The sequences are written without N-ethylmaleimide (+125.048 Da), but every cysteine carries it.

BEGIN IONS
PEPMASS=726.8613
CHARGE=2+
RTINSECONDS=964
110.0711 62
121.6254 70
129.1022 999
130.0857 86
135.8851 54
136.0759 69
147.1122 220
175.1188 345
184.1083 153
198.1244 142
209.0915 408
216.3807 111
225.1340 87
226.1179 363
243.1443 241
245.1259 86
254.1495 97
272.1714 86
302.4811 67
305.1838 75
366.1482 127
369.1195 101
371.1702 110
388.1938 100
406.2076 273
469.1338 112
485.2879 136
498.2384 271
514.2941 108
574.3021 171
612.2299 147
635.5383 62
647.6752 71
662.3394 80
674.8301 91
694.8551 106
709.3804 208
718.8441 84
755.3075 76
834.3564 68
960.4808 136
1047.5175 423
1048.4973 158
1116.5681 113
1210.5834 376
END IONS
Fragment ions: y1 147.1122, y4 574.3021, y8 960.4808, y9 1047.5175, y10 1210.5834, b2 243.1443, b3 406.2076, y1-H2O 129.1022, y1-NH3 130.0857, b2-H2O 225.1340, b2-NH3 226.1179, b3-H2O 388.1938, imm(Y) 136.0759
Candidates, best first:
  NKYSGTLDCAKK, 90%
Mods: only the fixed ones
Theoretical neutral mass: 1451.7079 Da
Precursor mass error: +0.1 ppm
Intensity explained: 47%
Bonds covered: 5 of 11
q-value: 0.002
Protein match: Mitochondrial carnitine/acylcarnitine carrier protein (Slc25a20, P97521)
Residues: 147-158
Neutral mass: 1451.708 Da
Stretches of unproven order: N1-K2, G5-D8, C9-K11

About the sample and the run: Material from Rattus norvegicus was analysed. Protein cleavage by trypsin. Instrument: Q Exactive HF.